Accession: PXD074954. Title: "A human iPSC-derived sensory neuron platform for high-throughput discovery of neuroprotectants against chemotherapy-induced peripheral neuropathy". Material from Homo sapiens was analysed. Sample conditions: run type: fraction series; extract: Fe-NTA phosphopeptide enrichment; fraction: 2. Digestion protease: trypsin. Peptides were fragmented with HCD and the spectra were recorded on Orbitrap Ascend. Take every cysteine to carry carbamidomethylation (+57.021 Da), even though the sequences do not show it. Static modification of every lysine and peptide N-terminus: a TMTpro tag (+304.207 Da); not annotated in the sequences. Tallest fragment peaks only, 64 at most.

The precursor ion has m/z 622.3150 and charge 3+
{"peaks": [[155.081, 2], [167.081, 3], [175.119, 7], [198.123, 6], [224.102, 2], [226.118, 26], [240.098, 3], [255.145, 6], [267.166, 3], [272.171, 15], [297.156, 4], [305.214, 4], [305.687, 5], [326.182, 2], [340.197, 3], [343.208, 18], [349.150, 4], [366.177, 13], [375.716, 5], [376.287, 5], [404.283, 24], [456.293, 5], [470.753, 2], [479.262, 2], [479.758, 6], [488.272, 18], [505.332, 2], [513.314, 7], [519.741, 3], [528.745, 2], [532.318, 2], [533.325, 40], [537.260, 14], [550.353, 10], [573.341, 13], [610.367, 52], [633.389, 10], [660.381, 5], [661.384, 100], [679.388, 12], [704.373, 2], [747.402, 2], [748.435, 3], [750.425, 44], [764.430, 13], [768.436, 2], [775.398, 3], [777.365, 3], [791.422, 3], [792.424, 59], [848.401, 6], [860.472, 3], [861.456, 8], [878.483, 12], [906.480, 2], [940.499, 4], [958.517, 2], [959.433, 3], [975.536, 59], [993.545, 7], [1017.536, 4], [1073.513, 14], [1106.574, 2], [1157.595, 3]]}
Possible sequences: {"VEQMPQAS(+79.97)PGLAPR": "confident"}
Modified residues: phosphorylation on S8; Monoisotopic mass: 1863.9239 Da; Share of listed intensity explained: 85%; Bonds covered: 12 of 13; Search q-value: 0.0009; Protein match: MICAL-like protein 1 (MICALL1, Q8N3F8); Location: 571-584; Protein's organism: Homo sapiens; Order not fixed by the main ion series: P5-Q6
Marked peaks:
y1 +R	175.119
y2 +P	272.171
y3 +A	343.208
y4 +L	456.293
y5 +G	513.314
y6 +P	610.367
y6²⁺	305.687
y7 +S(+79.97)	777.365
y8 +A	848.401
y10 +PQ	1073.513
y10²⁺	537.260
b1 +V	404.283
b2 +E	533.325
b3 +Q	661.384
b4 +M	792.424
b6 +PQ	1017.536
y2-NH3	255.145
y3-NH3	326.182
y7-H3PO4	679.388
y7-H3PO4²⁺	340.197
y8-H3PO4	750.425
y8-H3PO4²⁺	375.716
y9-H3PO4	878.483
y9-NH3	959.433
y10-H3PO4	975.536
y10-H3PO4²⁺	488.272
y10-NH3²⁺	528.745
y11-H3PO4	1106.574
b4-NH3	775.398
b8-H3PO4	1157.595
a1	376.287
a2	505.332
a3	633.389
a4	764.430
internal PG	155.081
internal PQ-CO	198.123
internal PQ	226.118
internal PQA	297.156
whole tag	305.214